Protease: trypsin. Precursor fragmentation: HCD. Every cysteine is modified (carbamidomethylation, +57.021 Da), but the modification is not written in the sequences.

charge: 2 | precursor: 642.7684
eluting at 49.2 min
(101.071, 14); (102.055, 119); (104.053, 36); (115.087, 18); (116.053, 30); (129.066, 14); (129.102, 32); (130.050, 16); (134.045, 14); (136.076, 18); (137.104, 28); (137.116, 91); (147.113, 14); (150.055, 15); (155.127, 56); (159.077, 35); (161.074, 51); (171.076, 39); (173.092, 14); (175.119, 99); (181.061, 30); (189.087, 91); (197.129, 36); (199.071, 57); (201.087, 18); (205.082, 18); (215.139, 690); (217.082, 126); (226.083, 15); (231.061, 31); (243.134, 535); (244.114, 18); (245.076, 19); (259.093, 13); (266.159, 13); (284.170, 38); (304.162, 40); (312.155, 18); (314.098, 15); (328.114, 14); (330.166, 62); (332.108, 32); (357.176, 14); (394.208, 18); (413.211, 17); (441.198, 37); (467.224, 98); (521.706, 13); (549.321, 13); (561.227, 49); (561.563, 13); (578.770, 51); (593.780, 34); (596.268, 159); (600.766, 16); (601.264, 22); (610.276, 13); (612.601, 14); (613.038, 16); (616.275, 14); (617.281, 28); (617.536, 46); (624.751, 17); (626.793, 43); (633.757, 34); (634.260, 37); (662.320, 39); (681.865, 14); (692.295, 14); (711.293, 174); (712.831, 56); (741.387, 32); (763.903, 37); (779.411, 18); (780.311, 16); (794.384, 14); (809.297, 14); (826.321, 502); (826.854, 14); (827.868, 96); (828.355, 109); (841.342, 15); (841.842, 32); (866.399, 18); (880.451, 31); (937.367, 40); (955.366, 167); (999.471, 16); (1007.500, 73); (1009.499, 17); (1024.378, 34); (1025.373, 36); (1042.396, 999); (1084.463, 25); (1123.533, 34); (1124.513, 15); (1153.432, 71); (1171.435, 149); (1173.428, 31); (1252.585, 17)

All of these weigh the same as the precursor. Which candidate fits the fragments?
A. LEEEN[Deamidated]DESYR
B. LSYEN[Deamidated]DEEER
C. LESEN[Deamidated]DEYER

C fits best. Tally of matched b and y ions: 5 for A, 3 for B and 12 for C.

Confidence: 99%
Ions assigned: 175.119: y1 | 304.162: y2 | 467.224: y3 | 596.268: y4 | 711.293: y5 | 826.321: y6 | 955.366: y7 | 1042.396: y8 | 521.706: y8^2+ | 1171.435: y9 | 243.134: b2 | 330.166: b3 | 809.297: y6-NH3 | 1024.378: y8-H2O | 1025.373: y8-NH3 | 1153.432: y9-H2O | 312.155: b3-H2O | 441.198: b4-H2O | 215.139: a2 | 633.757: precursor-H2O^2+ | 189.087: ES-CO internal | 199.071: ES-H2O internal | 217.082: ES internal | 231.061: N[Deamidated]D internal | 245.076: EN[Deamidated] internal | 314.098: SEN[Deamidated]-H2O internal | 332.108: SEN[Deamidated] internal | 102.055: imm E | 136.076: imm Y | 634.260: precursor-H2O^2+ isotope